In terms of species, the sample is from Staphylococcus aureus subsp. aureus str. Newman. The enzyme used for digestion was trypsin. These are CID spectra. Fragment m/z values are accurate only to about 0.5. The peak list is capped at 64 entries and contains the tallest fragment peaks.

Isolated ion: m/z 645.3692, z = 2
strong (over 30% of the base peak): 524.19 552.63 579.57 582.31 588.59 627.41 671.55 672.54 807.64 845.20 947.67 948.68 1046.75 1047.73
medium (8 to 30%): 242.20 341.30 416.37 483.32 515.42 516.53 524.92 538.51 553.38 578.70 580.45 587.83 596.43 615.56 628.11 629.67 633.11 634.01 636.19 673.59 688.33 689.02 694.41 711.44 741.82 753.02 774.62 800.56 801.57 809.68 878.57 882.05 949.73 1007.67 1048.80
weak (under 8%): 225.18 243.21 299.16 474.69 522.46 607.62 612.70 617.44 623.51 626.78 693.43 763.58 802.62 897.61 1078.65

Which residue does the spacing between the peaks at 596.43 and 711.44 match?
That is a gap of 115.01, so it matches aspartate (D) (residue mass 115.03).

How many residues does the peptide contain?
14 residues long.

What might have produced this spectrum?
1) AINIALDGPAAAGK(+8), 0.99

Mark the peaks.
522.46: y6, 579.57: y7 +G, 694.41: y8 +D, 807.64: y9 +L, 878.57: y10 +A, 299.16: b3 +AIN, 483.32: b5 +IA, 596.43: b6 +L, 711.44: b7 +D, 1007.67: b11, 1078.65: b12 +A, 693.43: b7-H2O, 580.45: y7 13C

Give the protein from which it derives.
Cytidylate kinase (cmk, A6QH26), residues 3 to 16.

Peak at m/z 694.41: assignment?
m/z 694.41 corresponds to y8, i.e. the last 8 residues (DGPAAAGK), charge 1+.